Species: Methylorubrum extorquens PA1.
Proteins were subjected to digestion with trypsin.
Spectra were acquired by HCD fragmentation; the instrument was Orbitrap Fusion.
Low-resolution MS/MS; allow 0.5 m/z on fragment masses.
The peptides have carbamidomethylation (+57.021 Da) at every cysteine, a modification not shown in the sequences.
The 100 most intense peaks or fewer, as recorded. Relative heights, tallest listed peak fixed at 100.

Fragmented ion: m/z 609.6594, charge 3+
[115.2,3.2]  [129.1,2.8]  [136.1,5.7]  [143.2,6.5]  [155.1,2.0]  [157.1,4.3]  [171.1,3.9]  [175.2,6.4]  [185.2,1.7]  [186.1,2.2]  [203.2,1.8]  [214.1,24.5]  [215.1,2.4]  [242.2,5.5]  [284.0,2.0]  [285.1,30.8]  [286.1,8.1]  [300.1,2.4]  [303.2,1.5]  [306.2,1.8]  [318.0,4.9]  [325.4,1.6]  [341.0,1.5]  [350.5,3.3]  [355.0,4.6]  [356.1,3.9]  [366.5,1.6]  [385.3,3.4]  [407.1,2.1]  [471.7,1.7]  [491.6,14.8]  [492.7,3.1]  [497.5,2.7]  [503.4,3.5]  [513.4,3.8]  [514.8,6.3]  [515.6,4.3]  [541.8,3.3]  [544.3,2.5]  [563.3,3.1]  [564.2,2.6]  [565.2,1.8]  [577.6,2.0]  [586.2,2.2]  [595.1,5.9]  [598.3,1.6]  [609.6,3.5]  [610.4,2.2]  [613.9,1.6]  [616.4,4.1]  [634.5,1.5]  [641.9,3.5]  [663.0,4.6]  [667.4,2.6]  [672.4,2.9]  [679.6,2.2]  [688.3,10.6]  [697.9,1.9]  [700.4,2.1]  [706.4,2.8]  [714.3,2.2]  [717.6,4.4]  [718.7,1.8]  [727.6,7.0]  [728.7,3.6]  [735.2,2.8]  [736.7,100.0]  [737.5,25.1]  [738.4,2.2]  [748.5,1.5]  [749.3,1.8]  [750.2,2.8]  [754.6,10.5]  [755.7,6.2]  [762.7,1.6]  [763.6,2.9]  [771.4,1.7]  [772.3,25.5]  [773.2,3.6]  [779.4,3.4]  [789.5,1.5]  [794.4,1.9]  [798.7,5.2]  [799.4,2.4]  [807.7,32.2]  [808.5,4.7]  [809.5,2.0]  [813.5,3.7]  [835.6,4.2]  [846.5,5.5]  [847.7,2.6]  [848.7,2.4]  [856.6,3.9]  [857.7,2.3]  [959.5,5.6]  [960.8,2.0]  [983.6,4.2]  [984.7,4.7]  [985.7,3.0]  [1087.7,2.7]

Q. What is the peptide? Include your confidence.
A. [Carbamyl]-AVAAPGETKIDDELAKR
Certainty: fairly confident
Not ruled out: none found

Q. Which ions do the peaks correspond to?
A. 175.2: y1+ | 616.4: y5+ | 846.5: y7+ | 959.5: y8+ | 1087.7: y9+ | 688.3: y12++ | 736.7: y13++ | 772.3: y14++ | 807.7: y15++ | 214.1: b2+ | 285.1: b3+ | 186.1: a2+ | 491.6: b10++ or y13+++ | 847.7: y7+ isotope

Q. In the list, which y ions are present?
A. y1, y5, y7, y8, y9, y12, y13, y14 and y15.

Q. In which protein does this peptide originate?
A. Trigger factor (tig, A9W5F4), residues 251 to 267.